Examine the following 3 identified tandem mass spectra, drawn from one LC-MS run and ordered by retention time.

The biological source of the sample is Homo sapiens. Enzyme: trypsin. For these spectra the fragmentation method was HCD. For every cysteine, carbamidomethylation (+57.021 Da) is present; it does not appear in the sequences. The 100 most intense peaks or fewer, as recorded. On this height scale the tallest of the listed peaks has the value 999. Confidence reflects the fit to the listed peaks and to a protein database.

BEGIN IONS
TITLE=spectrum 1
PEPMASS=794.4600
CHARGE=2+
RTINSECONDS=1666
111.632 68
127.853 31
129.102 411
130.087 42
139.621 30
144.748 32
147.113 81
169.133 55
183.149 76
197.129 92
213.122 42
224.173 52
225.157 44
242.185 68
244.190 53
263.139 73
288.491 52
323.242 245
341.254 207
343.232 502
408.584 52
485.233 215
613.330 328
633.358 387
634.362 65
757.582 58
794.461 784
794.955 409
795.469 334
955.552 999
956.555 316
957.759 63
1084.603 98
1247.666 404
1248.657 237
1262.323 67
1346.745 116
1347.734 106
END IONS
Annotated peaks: 129.102 y1-H2O, 130.087 y1-NH3, 147.113 y1, 169.133 int(PV-CO), 197.129 int(PV), 224.173 b2-H2O, 225.157 b2-NH3, 242.185 b2, 263.139 int(VY), 323.242 b3-H2O, 341.254 b3, 343.232 y3, 485.233 int(PSTQA), 613.330 int(PSTQAK), 633.358 b5, 634.362 b5 M+1, 794.461 precursor²⁺, 794.955 precursor²⁺ M+1, 955.552 y9, 956.555 y9 M+1, 1084.603 y10, 1247.666 y11, 1346.745 y12
Leading candidate: KLVYEPSTQAKPVK (prob. 90%)

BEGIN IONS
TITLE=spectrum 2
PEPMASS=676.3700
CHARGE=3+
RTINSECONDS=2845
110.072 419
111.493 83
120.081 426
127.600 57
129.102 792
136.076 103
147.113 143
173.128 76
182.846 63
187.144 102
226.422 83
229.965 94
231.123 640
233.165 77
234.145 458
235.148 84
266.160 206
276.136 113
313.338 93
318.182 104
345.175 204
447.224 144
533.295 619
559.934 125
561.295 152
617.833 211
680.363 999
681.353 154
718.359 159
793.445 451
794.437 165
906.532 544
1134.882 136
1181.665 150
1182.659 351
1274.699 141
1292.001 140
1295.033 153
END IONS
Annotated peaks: 110.072 Imm-H, 120.081 Imm-F, 129.102 y1-H2O, 147.113 y1, 234.145 y2, 235.148 y2 M+1, 266.160 b2, 276.136 int(FQ), 318.182 int(LFG), 345.175 y3-H2O, 447.224 int(FGIE), 533.295 y5, 561.295 b9²⁺, 617.833 b10²⁺, 680.363 y6, 793.445 y7, 906.532 y8, 1181.665 y10
Leading candidate: KHKSEHVFQILFGIESK (prob. 99%)

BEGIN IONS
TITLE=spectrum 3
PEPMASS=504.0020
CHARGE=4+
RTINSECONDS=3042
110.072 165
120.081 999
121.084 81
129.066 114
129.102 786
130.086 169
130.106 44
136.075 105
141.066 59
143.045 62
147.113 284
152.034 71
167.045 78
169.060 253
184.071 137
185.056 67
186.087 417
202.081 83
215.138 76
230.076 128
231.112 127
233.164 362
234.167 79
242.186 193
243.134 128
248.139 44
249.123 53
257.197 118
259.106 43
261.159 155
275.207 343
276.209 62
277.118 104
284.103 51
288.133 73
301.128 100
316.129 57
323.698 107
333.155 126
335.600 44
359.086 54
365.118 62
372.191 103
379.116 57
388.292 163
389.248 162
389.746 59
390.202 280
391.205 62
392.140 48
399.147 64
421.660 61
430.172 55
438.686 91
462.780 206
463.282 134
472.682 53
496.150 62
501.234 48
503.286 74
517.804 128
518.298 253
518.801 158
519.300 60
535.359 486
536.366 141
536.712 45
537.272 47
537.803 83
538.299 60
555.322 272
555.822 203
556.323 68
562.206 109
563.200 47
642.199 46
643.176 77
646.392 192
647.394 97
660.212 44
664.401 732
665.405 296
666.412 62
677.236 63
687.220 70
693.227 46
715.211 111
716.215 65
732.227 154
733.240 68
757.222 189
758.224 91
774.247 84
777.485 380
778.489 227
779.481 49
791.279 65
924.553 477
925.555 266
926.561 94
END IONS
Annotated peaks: 110.072 Imm-H, 120.081 Imm-F, 121.084 Imm-F M+1, 129.102 y1-H2O, 130.086 y1-NH3, 130.106 y1-H2O M+1, 136.075 Imm-Y, 147.113 y1, 186.087 int(GQ), 202.081 a2, 215.138 int(LE-CO), 230.076 b2, 233.164 int(FL-CO), 234.167 int(FL-CO) M+1, 242.186 int(LK), 243.134 int(LE), 249.123 int(EF-CO), 257.197 y2-H2O, 259.106 int(EF-H2O), 261.159 int(FL), 275.207 y2, 276.209 y2 M+1, 277.118 int(EF), 301.128 int(YH), 323.698 y5-H2O²⁺, 333.155 int(GQF), 372.191 int(FLE-H2O), 388.292 y3, 389.248 y6²⁺, 389.746 y6²⁺ M+1, 390.202 int(FLE), 391.205 int(FLE) M+1, 462.780 y7²⁺, 463.282 y7²⁺ M+1, 472.682 b8-NH3²⁺, 503.286 int(LEFL), 517.804 y8-H2O²⁺, 518.298 y8-NH3²⁺, 518.801 y8-NH3²⁺ M+1, 519.300 y8-NH3²⁺ M+2, 535.359 y4, 536.366 y4 M+1, 536.712 b9-NH3²⁺, 537.272 int(FLEF), 555.322 y9²⁺, 555.822 y9²⁺ M+1, 556.323 y9²⁺ M+2, 562.206 int(YHM[Oxidation]N), 646.392 y5-H2O, 647.394 y5-H2O M+1, 660.212 b5-NH3, 664.401 y5, 665.405 y5 M+1, 666.412 y5 M+2, 677.236 b5, 774.247 b6-NH3, 777.485 y6, 778.489 y6 M+1, 791.279 b6, 924.553 y7, 925.555 y7 M+1, 926.561 y7 M+2
Leading candidate: NDYHM[Oxidation]NLGQFLEFLKK (prob. 99%)